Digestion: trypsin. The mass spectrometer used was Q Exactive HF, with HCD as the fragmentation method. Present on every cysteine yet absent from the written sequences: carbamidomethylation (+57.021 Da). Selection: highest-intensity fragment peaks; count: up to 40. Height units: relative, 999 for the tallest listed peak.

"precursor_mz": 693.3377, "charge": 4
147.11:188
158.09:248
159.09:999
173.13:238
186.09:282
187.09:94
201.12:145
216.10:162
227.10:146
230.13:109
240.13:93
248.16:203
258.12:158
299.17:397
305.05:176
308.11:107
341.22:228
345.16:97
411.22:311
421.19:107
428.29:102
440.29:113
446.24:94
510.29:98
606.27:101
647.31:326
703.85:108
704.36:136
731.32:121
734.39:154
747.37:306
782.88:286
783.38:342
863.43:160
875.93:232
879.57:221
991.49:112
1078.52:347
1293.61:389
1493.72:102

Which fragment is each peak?
147.11 is y1, 248.16 is y2, 411.22 is y3, 510.29 is y4, 734.39 is y6, 863.43 is y7, 991.49 is y8, 1078.52 is y9, 1293.61 is y11, 647.31 is y11(2+), 703.85 is y12(2+), 1493.72 is y13, 747.37 is y13(2+), 782.88 is y14(2+), 875.93 is y15(2+), 186.09 is b2, 299.17 is b3, 446.24 is b4, 606.27 is b5, 158.09 is a2, 173.13 is internal SI-28, 201.12 is internal SI, 216.10 is internal SQ, 230.13 is internal AW-28, 258.12 is internal AW, 308.11 is internal FC, 345.16 is internal WAS, 421.19 is internal LFC, 159.09 is immonium W, 704.36 is y12(2+) 13C, 783.38 is y14(2+) 13C

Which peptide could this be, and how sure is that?
1) NALFCLETAWASISQSQESHVYTK (confident, 99%)